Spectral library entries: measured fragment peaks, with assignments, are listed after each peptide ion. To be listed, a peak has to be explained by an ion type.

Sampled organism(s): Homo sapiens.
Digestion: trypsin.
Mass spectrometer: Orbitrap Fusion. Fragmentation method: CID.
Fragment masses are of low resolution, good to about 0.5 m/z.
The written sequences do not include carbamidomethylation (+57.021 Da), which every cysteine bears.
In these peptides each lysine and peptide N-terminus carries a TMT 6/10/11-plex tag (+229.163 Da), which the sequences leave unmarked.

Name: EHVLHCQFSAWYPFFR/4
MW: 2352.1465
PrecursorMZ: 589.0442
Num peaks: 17
283.81 21 y4²⁺
322.20 3 y2
365.44 10 y5²⁺
458.51 6 y6²⁺
469.25 5 y3
470.43 2 y3 isotope
474.46 8 b10-H2O³⁺
503.54 5 b6²⁺
542.56 35 b11³⁺
566.33 73 y4
596.90 33 b12³⁺
720.23 47 b10²⁺
729.21 14 y5
754.66 10 y11²⁺
813.37 100 b11²⁺
894.89 47 b12²⁺
915.38 3 y6
Chance of being right: 99%

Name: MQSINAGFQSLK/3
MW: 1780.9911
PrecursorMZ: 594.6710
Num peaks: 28
352.75 3 y4²⁺
376.27 71 y1
377.19 9 y1 isotope
437.85 6 b6²⁺
466.35 15 b7²⁺
489.33 30 y2
539.91 35 b8²⁺
547.35 2 y8²⁺
558.26 4 b3-H2O
576.39 32 y3
577.44 6 y3 isotope
588.67 15 precursor-H2O³⁺
603.92 15 b9²⁺ or y9²⁺
638.47 34 b10-H2O²⁺ or y10-H2O²⁺
647.46 61 b10²⁺ or y10²⁺
689.40 8 b4
690.43 2 b4 isotope
695.09 100 b11-H2O²⁺
703.67 25 b11²⁺
704.45 38 y4
803.54 6 b5
874.46 7 b6
875.55 2 b6 isotope
908.55 1 y6
931.47 12 b7
932.53 6 b7 isotope
1078.60 8 b8
1079.65 3 b8 isotope
Chance of being right: 99%

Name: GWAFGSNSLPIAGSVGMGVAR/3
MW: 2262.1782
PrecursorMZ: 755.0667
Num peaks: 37
246.07 3 y2
345.15 13 y3
402.21 25 y4
452.68 3 y10²⁺
518.74 17 b8²⁺
533.21 20 y5
534.20 5 y5 isotope
548.97 12 y12-H2O²⁺
557.88 83 y12²⁺
575.29 16 b9²⁺
590.24 72 y6
591.41 9 y6 isotope
623.83 4 b10²⁺
680.40 20 b11²⁺
689.35 11 y7
690.45 3 y7 isotope
716.00 56 b12²⁺
776.49 14 y8
778.99 14 b14-H2O²⁺
815.42 5 y9-H2O
828.58 84 b15-H2O²⁺
833.35 47 y9
857.07 10 b16-H2O²⁺
866.11 71 b16²⁺
904.52 13 y10
905.64 4 y10 isotope
931.67 27 b17²⁺
960.00 20 b18²⁺
1009.69 30 b19²⁺
1017.52 4 y11
1018.55 17 b8-H2O
1045.31 15 b20²⁺
1096.52 8 y12-H2O
1114.65 77 y12
1115.57 19 y12 isotope
1149.59 100 b9
1150.61 31 b9 isotope
Chance of being right: 99%